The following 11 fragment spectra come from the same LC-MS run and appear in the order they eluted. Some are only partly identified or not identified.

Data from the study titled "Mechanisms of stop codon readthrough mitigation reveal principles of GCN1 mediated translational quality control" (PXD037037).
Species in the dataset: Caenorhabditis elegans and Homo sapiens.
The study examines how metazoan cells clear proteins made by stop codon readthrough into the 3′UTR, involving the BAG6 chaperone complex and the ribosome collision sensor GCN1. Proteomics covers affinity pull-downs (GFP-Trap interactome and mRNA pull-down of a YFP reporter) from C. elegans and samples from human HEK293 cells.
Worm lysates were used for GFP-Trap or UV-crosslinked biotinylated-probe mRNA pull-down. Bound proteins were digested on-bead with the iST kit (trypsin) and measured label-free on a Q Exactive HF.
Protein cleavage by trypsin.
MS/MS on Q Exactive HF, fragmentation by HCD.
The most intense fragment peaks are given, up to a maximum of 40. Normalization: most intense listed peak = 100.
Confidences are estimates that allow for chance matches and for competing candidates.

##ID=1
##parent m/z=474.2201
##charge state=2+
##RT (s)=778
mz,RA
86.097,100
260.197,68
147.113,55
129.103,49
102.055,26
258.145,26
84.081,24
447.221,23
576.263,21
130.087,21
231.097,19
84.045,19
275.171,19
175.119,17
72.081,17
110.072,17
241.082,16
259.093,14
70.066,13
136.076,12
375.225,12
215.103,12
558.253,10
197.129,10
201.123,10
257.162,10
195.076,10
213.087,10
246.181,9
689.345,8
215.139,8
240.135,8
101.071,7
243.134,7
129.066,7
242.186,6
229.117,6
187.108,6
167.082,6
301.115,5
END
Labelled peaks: y1+ 147.113, y2+ 275.171, y4+ 447.221, y5+ 576.263, y6+ 689.345, b2+ 259.093, y1-H2O+ 129.103, y1-NH3+ 130.087, y2-H2O+ 257.162, y2-NH3+ 258.145, y5-H2O+ 558.253, b2-H2O+ 241.082, a1+ 102.055, a2+ 231.097, internal EI-CO 215.139, internal EI 243.134, internal GDQ 301.115, E-H2O immonium 84.045, K-NH3 immonium 84.081, L/I immonium 86.097, Q immonium 101.071
Proposed sequence: EEIEGDQK (95%)
Cleavages seen: 5 of 7 | Precursor neutral mass: 946.426 Da

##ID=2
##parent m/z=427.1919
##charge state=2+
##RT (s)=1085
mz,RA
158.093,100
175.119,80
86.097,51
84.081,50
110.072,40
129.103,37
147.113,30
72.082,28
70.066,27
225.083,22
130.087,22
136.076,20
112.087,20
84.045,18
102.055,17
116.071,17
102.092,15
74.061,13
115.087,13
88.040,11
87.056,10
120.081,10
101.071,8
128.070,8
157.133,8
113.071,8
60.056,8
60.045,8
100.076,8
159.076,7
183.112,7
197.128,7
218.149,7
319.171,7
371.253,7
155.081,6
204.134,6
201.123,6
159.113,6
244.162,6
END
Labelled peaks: no assignments
Proposed sequence: no reliable match
Precursor neutral mass: 852.369 Da

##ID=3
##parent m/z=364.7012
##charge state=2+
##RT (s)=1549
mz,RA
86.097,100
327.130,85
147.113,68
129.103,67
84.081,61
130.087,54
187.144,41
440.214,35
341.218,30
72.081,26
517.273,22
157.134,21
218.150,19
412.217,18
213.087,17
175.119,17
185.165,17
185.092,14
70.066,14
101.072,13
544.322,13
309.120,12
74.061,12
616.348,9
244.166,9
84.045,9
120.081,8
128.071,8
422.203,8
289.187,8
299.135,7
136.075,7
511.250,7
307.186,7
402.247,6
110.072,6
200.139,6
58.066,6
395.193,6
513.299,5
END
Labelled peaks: y1+ 147.113, y2+ 218.150, y3+ 289.187, b4+ 440.214, b5+ 511.250, y1-H2O+ 129.103, y1-NH3+ 130.087, b4-H2O+ 422.203, a2+ 200.139, a4+ 412.217, internal NPD 327.130, P immonium 70.066, K-NH3 immonium 84.081, L/I immonium 86.097
Proposed sequence: INPDAAK (25%)
Precursor neutral mass: 727.388 Da

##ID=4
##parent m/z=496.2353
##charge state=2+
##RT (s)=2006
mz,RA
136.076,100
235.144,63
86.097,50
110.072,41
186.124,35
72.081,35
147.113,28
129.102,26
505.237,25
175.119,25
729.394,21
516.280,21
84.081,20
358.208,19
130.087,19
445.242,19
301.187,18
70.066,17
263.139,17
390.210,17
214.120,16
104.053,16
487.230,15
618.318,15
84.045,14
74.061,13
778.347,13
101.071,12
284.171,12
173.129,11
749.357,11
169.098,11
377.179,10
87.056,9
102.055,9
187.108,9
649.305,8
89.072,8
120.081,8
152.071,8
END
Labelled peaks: y1+ 175.119, y3+ 390.210, y4+ 505.237, y5+ 618.318, y6+ 749.357, b4+ 487.230, a1+ 101.071, T immonium 74.061, Q-NH3 immonium 84.045, L/I immonium 86.097, N immonium 87.056, M immonium 104.053
Proposed sequence: QNMLDTNR (85%)
Cleavages seen: 5 of 7 | Precursor neutral mass: 990.456 Da
Probably mixed in: YVNVASGPGK/2 at m/z 496.26, with y1+ 147.113, b2+ 263.139, y3+ 301.187, y4+ 358.208, b3+ 377.179, y5+ 445.242, y6+ 516.280

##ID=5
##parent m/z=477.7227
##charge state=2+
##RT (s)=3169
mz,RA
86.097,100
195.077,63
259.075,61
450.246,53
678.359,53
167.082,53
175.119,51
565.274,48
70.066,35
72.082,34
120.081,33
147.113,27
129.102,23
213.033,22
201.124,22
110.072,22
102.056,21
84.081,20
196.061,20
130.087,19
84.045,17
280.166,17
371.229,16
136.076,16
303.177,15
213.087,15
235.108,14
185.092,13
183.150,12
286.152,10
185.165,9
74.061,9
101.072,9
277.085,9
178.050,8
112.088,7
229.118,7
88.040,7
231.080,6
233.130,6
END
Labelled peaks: y1+ 175.119, y2+ 303.177, y3+ 450.246, y4+ 565.274, y5+ 678.359, b2+ 277.085, y2-NH3+ 286.152, b2-CH4SO+ 213.087, b2-H2O+ 259.075, a1+ 102.056, internal LD-CO 201.124, internal LD 229.118, E-H2O immonium 84.045, L/I immonium 86.097, D immonium 88.040, Q immonium 101.072, R-NH3 immonium 112.088, F immonium 120.081
Proposed sequence: EM(ox)LDFQR (95%)
Cleavages seen: 5 of 6 | Precursor neutral mass: 953.431 Da

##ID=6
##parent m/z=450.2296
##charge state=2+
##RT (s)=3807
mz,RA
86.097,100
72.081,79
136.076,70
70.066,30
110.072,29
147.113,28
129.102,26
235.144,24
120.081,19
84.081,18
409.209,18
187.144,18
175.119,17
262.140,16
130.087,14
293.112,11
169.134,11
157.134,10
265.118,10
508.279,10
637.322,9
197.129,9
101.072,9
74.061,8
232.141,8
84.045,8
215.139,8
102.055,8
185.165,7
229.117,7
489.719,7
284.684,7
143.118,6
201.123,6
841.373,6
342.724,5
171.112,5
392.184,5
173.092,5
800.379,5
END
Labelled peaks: y1+ 147.113, y2+ 262.140, y4+ 508.279, y6+ 800.379, b2+ 229.117, b3+ 392.184, y1-H2O+ 129.102, y1-NH3+ 130.087, a2+ 201.123, V immonium 72.081, E-H2O immonium 84.045, K-NH3 immonium 84.081, E immonium 102.055, F immonium 120.081, Y immonium 136.076
Proposed sequence: VEYFVDK (80%)
Precursor neutral mass: 898.445 Da

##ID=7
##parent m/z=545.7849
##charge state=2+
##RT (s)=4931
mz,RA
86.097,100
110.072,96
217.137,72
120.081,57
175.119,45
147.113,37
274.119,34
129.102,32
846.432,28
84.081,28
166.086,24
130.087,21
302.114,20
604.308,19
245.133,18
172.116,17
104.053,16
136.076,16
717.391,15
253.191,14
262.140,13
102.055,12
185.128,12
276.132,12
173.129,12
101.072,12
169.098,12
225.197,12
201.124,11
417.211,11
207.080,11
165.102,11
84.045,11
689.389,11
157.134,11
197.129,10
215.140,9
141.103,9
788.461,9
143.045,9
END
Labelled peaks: y1+ 175.119, y5+ 604.308, y6+ 717.391, y7+ 846.432, b2+ 245.133, a2+ 217.137, E-H2O immonium 84.045, L/I immonium 86.097, E immonium 102.055, M immonium 104.053
Proposed sequence: MIEITVNDR (70%)
Precursor neutral mass: 1089.555 Da

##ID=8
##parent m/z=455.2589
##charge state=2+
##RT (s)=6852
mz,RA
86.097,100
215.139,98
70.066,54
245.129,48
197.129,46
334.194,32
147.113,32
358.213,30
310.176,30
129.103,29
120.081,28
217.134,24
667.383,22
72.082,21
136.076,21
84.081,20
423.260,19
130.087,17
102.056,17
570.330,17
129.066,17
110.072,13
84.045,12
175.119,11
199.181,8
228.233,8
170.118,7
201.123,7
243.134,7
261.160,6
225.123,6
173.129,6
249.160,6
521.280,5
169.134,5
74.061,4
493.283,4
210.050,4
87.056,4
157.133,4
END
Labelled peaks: y1+ 147.113, y2+ 310.176, y3+ 423.260, y4+ 570.330, y5+ 667.383, y5++ 334.194, b2+ 243.134, y1-H2O+ 129.103, y1-NH3+ 130.087, b2-H2O+ 225.123, a1+ 102.056, a2+ 215.139, internal PF-CO 217.134, internal PF 245.129, internal FL 261.160, internal IPF 358.213, internal PFLY 521.280, P immonium 70.066, E-H2O immonium 84.045, K-NH3 immonium 84.081, L/I immonium 86.097, F immonium 120.081, Y immonium 136.076
Proposed sequence: EIPFLYK (85%)
Cleavages seen: 5 of 6 | Precursor neutral mass: 908.503 Da

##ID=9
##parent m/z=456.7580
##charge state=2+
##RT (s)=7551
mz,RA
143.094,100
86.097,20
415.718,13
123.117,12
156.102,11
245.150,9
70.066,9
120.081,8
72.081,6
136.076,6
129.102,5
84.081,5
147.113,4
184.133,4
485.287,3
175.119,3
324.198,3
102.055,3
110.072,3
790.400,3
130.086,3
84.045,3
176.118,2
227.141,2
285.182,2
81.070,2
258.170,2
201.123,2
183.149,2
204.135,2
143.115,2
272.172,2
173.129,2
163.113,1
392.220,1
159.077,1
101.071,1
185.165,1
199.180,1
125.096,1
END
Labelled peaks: no assignments
Proposed sequence: not identified
Precursor neutral mass: 911.501 Da

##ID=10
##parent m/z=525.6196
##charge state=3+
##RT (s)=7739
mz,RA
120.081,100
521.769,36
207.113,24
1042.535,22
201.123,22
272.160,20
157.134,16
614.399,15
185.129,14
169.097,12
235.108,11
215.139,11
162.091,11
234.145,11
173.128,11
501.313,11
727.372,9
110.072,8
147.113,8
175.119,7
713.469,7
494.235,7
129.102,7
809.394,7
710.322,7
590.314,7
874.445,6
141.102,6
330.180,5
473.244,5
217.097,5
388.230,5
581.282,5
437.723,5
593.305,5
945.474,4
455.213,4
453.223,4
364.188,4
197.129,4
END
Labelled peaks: no assignments
Proposed sequence: no reliable match
Precursor neutral mass: 1573.837 Da

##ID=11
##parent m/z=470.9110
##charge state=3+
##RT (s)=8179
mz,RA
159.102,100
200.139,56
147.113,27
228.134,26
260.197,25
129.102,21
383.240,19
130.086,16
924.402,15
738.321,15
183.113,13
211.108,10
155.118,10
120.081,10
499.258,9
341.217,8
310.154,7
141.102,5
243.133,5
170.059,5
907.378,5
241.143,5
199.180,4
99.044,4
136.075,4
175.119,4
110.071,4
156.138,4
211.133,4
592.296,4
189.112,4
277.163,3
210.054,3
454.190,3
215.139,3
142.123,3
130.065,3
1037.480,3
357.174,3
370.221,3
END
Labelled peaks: y1+ 147.113, y2+ 260.197, y8++ 499.258, y9++ 592.296, b2+ 228.134, y1-H2O+ 129.102, y1-NH3+ 130.086, b2-NH3+ 211.108, a2+ 200.139, F immonium 120.081
Proposed sequence: NLWGDRFFDLK (85%)
Cleavages seen: 4 of 10 | Precursor neutral mass: 1409.711 Da